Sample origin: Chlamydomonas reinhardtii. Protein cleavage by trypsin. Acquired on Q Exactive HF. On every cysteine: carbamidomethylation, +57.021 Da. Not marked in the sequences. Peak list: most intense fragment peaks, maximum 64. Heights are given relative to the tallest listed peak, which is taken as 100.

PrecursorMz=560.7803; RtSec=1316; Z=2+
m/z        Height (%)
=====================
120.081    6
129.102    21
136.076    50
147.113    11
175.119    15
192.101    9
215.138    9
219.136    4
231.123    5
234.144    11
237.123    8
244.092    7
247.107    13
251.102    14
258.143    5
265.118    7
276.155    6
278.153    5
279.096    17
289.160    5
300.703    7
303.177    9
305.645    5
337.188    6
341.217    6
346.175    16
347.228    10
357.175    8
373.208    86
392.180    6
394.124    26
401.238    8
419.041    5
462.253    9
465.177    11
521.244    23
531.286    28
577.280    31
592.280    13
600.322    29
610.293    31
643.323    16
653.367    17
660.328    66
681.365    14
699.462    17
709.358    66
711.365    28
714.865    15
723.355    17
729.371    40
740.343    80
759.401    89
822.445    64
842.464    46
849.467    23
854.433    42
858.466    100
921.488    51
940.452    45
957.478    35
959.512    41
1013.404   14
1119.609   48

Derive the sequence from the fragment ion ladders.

In neutral form, the 2+ precursor at m/z 560.7803 has a mass of 1119.546 Da.

y series, read from the C-terminus, starting from water plus a proton (19.018):
y1 147.113: +128.095 = K
y2 276.155: +129.042 = E
y3 373.208: +97.053 = P
y? 729.371: +356.163 = a stretch that the mass alone does not identify
y? 842.464: +113.093 = L/I
y? 957.478: +115.014 = D
From the last y ion up to MH+: 163.08 = Y

b ions, from the N-terminus, starting at a proton (1.007):
b2 279.096: +278.089 = tentatively D + Y, or M + M(+15.99), order unknown
b3 392.180: +113.084 = L/I

That gives YDL{356.163}PEK; these steps do not settle the rest. I and L are not distinguished.

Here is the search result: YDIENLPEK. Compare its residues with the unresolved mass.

356.163 Da is ENL, whose residues add up to 356.170.
The whole peptide comes to 1119.545 Da, against 1119.546 measured.

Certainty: near certain
Peak labels: 129.102 (y1-H2O), 136.076 (immonium Y), 147.113 (y1), 251.102 (a2), 258.143 (y2-H2O), 276.155 (y2), 279.096 (b2), 357.175 (internal IEN), 373.208 (y3), 392.180 (b3), 711.365 (y6-H2O), 729.371 (y6), 842.464 (y7), 940.452 (y8-NH3), 957.478 (y8)